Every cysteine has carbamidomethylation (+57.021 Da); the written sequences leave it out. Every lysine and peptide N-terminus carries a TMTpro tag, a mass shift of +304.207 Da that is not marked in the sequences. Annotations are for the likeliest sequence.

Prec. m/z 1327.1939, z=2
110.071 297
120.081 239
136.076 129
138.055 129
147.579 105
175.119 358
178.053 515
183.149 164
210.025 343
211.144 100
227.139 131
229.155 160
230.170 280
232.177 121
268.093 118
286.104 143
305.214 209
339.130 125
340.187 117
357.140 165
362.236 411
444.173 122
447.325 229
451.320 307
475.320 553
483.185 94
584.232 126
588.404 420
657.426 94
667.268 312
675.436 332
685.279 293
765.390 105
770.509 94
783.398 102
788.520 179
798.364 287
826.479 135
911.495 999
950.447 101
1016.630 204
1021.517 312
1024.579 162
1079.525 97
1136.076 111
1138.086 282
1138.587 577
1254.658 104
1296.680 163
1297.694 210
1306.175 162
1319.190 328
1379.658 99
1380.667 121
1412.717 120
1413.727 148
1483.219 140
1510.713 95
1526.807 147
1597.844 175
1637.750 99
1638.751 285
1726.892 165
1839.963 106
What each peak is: 950.447 -> y9; 1379.658 -> y12 +CLR; 1637.750 -> y14 +EE; 362.236 -> b1 +G; 475.320 -> b2 +I; 588.404 -> b3 +I; 675.436 -> b4 +S; 788.520 -> b5 +I; 1016.630 -> b7 +LD; 657.426 -> b4-H2O; 770.509 -> b5-H2O; 447.325 -> a2; 120.081 -> F immonium; 305.214 -> intact tag; 1380.667 -> y12 M+1
Top candidate: GIISILDEECLRPGEATDLTF [90%]
Molecular formula: C110[13C]7H190N26[15N]2O39S | Calculated monoisotopic mass: 2652.3641 Da | Precursor error: +3.4 ppm | Taxon: Mus musculus | Measured neutral mass: 2652.373 Da | Cleavage: one end was not made by the enzyme

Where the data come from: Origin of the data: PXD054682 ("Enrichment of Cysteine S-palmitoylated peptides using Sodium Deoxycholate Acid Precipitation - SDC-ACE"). Organisms in this study: Acyrthosiphon pisum and Mus musculus. Recorded for this sample: material: tissue membrane protein fraction (pooled TMT mix of six tissues); tmt channels: kidney, heart, brain, liver, brown adipose tissue, white adipose tissue (2 replicates each), tissue mixture; extract: SDC-ACE enriched de-palmitoylated peptides; method: TMTpro labelling, high pH RP fractionation, Orbitrap Exploris 480, HCD; fraction: high pH fraction 04. Proteins were digested with trypsin. The peptide ions were fragmented by HCD.